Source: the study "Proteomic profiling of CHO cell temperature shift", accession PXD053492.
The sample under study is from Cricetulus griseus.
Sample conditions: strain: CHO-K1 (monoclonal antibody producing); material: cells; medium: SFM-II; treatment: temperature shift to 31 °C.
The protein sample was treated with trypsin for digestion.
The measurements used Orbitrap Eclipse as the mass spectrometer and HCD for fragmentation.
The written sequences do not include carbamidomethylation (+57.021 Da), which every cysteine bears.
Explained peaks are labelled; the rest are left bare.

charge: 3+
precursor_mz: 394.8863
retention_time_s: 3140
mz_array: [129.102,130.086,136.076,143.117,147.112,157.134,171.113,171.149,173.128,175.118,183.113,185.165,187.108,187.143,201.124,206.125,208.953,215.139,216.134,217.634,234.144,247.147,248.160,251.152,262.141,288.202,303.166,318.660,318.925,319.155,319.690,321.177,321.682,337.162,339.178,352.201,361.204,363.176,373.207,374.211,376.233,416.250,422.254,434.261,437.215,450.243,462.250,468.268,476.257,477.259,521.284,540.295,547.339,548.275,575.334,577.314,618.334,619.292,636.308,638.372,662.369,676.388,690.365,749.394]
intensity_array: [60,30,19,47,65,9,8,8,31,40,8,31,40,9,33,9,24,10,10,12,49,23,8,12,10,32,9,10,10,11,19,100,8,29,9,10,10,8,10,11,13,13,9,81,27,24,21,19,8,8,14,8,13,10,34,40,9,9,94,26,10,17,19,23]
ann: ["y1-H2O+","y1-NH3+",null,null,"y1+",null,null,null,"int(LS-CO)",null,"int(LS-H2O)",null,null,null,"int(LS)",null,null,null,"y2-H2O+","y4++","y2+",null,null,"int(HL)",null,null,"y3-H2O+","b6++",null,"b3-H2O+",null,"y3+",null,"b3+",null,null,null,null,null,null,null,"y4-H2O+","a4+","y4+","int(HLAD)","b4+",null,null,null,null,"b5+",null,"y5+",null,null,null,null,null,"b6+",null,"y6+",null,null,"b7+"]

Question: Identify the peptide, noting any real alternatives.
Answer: AQHLADILSSK [confident]

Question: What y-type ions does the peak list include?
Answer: y1, y2, y3, y4, y5 and y6.

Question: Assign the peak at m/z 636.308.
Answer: The signal at m/z 636.308 is annotated b6+: the first 6 residues (AQHLAD), charge 1+.

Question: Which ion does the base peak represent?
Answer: That's y3+ at m/z 321.177, in other words the last 3 residues (SSK), charge 1+.

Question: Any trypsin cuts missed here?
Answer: Count: 0.